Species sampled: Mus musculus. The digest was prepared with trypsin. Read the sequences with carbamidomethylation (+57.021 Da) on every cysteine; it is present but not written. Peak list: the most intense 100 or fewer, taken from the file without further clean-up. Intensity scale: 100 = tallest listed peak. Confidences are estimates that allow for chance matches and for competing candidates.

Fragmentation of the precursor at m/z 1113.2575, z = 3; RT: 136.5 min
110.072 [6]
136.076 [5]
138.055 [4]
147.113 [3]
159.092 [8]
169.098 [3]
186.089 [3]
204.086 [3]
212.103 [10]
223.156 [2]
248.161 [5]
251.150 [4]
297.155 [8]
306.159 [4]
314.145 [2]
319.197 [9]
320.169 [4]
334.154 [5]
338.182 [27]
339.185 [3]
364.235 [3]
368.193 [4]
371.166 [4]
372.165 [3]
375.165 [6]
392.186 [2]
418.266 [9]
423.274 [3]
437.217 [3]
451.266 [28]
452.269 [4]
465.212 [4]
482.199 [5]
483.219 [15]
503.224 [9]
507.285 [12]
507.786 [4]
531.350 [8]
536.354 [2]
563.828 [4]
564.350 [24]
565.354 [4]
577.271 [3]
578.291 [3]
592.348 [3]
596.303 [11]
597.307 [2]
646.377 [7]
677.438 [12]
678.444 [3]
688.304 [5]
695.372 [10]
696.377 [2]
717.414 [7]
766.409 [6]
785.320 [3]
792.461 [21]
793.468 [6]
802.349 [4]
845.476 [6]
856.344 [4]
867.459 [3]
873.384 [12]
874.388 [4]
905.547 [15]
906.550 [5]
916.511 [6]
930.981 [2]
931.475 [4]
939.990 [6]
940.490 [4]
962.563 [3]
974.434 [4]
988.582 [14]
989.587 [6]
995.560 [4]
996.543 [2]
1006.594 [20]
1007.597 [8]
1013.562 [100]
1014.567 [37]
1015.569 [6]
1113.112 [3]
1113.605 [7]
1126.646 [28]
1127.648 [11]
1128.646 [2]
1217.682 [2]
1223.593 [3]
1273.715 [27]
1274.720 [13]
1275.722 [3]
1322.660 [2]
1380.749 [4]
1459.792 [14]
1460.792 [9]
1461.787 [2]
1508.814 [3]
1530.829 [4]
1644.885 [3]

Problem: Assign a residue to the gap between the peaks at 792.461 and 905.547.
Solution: The spacing comes out at 113.086. That corresponds to leucine or isoleucine (L/I), residue mass 113.084.

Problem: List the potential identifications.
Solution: SIHIILDLTPNYQGQNAWFLPAQADIVATK
How sure: very high, 99%
Next best: n/a

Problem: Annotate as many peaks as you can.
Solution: immonium H at 110.072, immonium Y at 136.076, y1 at 147.113, immonium W at 159.092, int. PA at 169.098, int. QG at 186.089, int. PN at 212.103, int. IH-CO at 223.156, y2 at 248.161, int. IH at 251.150, int. PAQ at 297.155, int. WF-CO at 306.159, int. QGQ at 314.145, y3 at 319.197, b3-H2O at 320.169, int. WF at 334.154, b3 at 338.182, b3 M+1 at 339.185, int. IHI at 364.235, int. PAQA at 368.193, int. GQNA at 371.166, int. NAW at 372.165, int. PNY at 375.165, y4 at 418.266, a4 at 423.274, b4 at 451.266, b4 M+1 at 452.269, int. PAQAD at 483.219, int. PNYQ at 503.224, y10(2+) at 507.285, y10(2+) M+1 at 507.786, y5 at 531.350, a5 at 536.354, y11(2+) at 563.828, b5 at 564.350, b5 M+1 at 565.354, int. PAQADI at 596.303, int. PAQADI M+1 at 597.307, y6 at 646.377, b6 at 677.438, b6 M+1 at 678.444, int. PNYQGQ at 688.304, y7 at 717.414, b7 at 792.461, b7 M+1 at 793.468, y8 at 845.476, b8 at 905.547, b8 M+1 at 906.550, y9 at 916.511, b17-H2O(2+) at 930.981, b17-NH3(2+) at 931.475, b17(2+) at 939.990, b17(2+) M+1 at 940.490, b9-H2O at 988.582, b9-H2O M+1 at 989.587, y10-H2O at 995.560, y10-NH3 at 996.543, b9 at 1006.594, b9 M+1 at 1007.597, y10 at 1013.562, y10 M+1 at 1014.567, y10 M+2 at 1015.569, y11 at 1126.646, y11 M+1 at 1127.648, y11 M+2 at 1128.646, b11 at 1217.682, y12 at 1273.715, y12 M+1 at 1274.720, y12 M+2 at 1275.722, y24-NH3(2+) at 1322.660, b12 at 1380.749, y13 at 1459.792, y13 M+1 at 1460.792, y13 M+2 at 1461.787, b13 at 1508.814, y14 at 1530.829, y15 at 1644.885

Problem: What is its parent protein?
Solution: Amino acid transporter heavy chain SLC3A2 (Slc3a2, P10852), residues 194 to 223.

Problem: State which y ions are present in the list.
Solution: y1, y2, y3, y4, y5, y6, y7, y8, y9, y10, y11, y12, y13, y14 and y15.

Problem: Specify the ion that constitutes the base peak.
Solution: The peak at m/z 1013.562 comes from y10, that is, the last 10 residues (PAQADIVATK), charge 1+.

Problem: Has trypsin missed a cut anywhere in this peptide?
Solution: It has none.